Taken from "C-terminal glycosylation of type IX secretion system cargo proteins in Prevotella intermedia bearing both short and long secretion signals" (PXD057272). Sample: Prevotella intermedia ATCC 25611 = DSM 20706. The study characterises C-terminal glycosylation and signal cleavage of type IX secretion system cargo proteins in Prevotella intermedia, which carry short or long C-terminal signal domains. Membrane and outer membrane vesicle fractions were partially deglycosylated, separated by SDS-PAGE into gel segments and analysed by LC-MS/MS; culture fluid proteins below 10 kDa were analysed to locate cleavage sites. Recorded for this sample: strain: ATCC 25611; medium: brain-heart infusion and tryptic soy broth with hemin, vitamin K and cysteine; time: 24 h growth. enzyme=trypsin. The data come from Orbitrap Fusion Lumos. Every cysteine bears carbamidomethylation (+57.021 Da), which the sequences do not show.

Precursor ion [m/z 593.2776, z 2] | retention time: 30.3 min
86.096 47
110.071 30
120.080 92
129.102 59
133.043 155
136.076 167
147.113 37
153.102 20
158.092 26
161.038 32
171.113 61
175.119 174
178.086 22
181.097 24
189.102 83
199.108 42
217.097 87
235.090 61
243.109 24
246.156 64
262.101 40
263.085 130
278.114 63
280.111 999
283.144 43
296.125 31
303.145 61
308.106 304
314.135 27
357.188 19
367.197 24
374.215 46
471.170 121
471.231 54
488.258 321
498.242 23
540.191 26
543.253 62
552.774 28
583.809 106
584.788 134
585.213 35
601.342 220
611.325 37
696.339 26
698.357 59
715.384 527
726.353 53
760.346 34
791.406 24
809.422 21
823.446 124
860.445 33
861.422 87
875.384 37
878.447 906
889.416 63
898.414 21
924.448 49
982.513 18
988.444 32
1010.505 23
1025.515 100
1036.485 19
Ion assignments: 175.119: y1 +R | 246.156: y2 +A | 374.215: y3 +Q | 488.258: y4 +N | 601.342: y5 +I | 715.384: y6 +N | 878.447: y7 +Y | 1025.515: y8 +F | 308.106: b2 +CF | 471.170: b3 +Y | 585.213: b4 +N | 158.092: y1-17 | 357.188: y3-17 | 471.231: y4-17 | 698.357: y6-17 | 861.422: y7-17 | 133.043: a1 | 280.111: a2 | 243.109: int NQ | 278.114: int YN | 86.096: imm L/I | 120.080: imm F | 136.076: imm Y
First choice: CFYNINQAR
Confidence in the match: almost certain
Lower-ranked matches: -
Molecular formula: C51H76N16O15S
Mass error: +0.8 ppm
Intensity explained: 71%
Bonds covered: 8 of 8
Protein: Multidrug transporter (CLI71_05355, A0A2A6EFR8)
Position in protein: 295-303
Precursor neutral mass: 1184.541 Da
Residues whose order the peaks leave open: none